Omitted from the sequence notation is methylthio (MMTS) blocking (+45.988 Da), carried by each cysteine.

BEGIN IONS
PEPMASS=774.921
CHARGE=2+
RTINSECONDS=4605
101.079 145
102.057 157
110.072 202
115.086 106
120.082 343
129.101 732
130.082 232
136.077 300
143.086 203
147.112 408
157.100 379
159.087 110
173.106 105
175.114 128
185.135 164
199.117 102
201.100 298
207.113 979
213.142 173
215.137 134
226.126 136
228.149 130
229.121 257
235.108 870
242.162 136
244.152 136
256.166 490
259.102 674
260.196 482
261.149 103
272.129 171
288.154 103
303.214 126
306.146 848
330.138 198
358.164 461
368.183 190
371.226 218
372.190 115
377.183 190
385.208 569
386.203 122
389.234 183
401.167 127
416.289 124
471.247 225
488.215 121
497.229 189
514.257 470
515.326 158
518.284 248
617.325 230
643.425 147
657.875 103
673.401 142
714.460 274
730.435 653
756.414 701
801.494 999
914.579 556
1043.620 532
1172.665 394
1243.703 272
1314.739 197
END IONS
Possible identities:
#1 SFAAEEISAQVLRK (99%)
Elemental formula: C68H113N19O22; Explained intensity: 44%; Backbone bonds with an ion: 10 of 13; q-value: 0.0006; Order not shown by the fragments: S1-F2, Q10-L12
Fragment matches: [(102.057, "immonium E"), (120.082, "immonium F"), (129.101, "y_1-H2O"), (147.112, "y_1"), (207.113, "a_2"), (235.108, "b_2"), (303.214, "y_2"), (306.146, "b_3"), (377.183, "b_4"), (386.203, "SAQV internal"), (401.167, "AAEE internal"), (488.215, "b_5-H2O"), (643.425, "y_5"), (657.875, "y_12++"), (714.460, "y_6"), (801.494, "y_7"), (914.579, "y_8"), (1043.620, "y_9"), (1172.665, "y_10"), (1243.703, "y_11"), (1314.739, "y_12")]

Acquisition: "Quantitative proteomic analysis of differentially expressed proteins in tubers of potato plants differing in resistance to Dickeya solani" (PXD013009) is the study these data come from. The sample was obtained from Solanum tuberosum. Recorded for this sample: material: tuber tissue. Protease for the digest: trypsin. Tandem mass spectra were obtained on Q Exactive.